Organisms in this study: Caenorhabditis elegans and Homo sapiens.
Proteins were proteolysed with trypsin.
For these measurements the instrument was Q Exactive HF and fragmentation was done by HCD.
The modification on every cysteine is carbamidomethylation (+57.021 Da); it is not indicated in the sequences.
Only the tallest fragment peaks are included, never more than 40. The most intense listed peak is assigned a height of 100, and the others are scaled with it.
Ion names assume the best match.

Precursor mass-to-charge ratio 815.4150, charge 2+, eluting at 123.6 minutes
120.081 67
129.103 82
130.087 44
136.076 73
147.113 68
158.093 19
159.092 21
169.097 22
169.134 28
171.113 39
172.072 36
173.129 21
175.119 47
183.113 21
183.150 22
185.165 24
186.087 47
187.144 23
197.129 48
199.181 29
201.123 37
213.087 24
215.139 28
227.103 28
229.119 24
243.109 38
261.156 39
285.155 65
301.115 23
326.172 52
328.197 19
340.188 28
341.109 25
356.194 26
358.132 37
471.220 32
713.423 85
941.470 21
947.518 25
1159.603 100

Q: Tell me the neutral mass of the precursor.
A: The value is 1628.815 Da, the product of (m/z − 1.00728) and 2.

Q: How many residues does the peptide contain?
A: Length: 15 residues.

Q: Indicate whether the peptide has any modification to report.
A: No, none.

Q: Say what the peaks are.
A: 120.081 -> imm F, 129.103 -> y1-H2O, 130.087 -> y1-NH3, 147.113 -> y1, 171.113 -> b2, 243.109 -> int GNA, 261.156 -> y2, 285.155 -> b3, 301.115 -> int NAD, 328.197 -> a4, 340.188 -> int PEL, 356.194 -> b4, 471.220 -> b5, 713.423 -> y6, 947.518 -> y8, 1159.603 -> y10

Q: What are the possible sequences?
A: IGNADPDSFPELLNK
Probability correct: 99%